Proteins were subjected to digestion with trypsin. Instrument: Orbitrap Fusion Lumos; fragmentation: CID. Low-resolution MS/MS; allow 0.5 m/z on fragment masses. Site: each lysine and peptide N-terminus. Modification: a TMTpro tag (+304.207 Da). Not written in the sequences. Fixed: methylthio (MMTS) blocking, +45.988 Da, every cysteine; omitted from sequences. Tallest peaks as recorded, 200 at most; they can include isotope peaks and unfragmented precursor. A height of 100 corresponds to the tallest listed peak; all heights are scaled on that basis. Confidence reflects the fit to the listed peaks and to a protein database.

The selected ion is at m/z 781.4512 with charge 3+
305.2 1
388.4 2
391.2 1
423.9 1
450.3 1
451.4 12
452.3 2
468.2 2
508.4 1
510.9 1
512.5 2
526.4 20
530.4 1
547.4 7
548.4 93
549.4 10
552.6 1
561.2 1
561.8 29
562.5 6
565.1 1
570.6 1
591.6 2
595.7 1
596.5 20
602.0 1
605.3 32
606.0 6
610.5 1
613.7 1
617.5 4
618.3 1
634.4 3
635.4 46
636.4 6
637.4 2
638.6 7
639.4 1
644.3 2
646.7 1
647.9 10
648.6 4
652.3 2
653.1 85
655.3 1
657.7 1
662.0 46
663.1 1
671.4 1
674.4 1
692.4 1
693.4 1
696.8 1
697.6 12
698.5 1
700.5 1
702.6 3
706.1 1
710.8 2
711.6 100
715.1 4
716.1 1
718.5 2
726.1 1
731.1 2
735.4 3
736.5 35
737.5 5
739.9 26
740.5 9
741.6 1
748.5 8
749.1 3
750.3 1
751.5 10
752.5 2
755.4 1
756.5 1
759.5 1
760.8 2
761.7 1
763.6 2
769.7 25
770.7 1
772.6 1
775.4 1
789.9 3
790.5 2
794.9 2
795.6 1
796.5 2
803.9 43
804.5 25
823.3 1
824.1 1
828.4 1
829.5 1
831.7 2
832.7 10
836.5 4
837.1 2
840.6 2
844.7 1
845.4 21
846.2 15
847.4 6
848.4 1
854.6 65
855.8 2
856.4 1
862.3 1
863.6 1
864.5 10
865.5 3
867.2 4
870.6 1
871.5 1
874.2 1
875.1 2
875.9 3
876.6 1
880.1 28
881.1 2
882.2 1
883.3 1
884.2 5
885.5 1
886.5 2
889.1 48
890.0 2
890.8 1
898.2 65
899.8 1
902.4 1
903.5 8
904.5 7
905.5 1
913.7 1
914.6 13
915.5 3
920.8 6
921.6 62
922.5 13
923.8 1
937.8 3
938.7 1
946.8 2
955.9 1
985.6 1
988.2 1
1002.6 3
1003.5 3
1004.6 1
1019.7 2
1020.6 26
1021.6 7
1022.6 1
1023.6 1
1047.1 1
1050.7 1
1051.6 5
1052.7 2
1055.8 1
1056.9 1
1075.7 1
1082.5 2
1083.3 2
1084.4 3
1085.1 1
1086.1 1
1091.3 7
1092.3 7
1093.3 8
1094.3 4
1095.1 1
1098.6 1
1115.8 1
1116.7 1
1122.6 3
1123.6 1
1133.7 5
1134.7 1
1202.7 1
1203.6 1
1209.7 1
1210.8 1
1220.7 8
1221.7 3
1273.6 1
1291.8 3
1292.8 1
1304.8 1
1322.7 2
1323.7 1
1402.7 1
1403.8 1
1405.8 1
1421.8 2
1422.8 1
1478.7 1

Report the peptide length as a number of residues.
Number of residues: 16.

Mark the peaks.
y1+	451.4
y1+ M+1	452.3
b6++	526.4
y2+	548.4
y2+ M+1	549.4
b7++	561.8
b8-H2O++	596.5
b8++	605.3
y3-H2O+	617.5
y3-H2O+ M+1	618.3
y3+	635.4
y3+ M+1	636.4
b9-H2O++	653.1
b9++	662.0
b10++	711.6
y11++	715.1
y4+	736.5
y4+ M+1	737.5
b11++	739.9
b4+	751.5
b4+ M+1	752.5
b12++	803.9
b13-H2O++	845.4
b13++	854.6
y5+	864.5
y5+ M+1	865.5
a5+	886.5
b14-H2O++	889.1
b14++	898.2
y6-H2O+	903.5
b5+	914.6
b5+ M+1	915.5
y6+	921.6
y6+ M+1	922.5
y7-H2O+	1002.6
y7+	1020.6
y7+ M+1	1021.6
b6+	1051.6
b6+ M+1	1052.7
b7+	1122.6
b7+ M+1	1123.6
y8+	1133.7
y8+ M+1	1134.7
y9+	1220.7
y9+ M+1	1221.7
y10+	1291.8
y10+ M+1	1292.8
b10+	1421.8
b10+ M+1	1422.8

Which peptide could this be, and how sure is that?
YGLIYHASLVGQTSPK (confidence 0.99)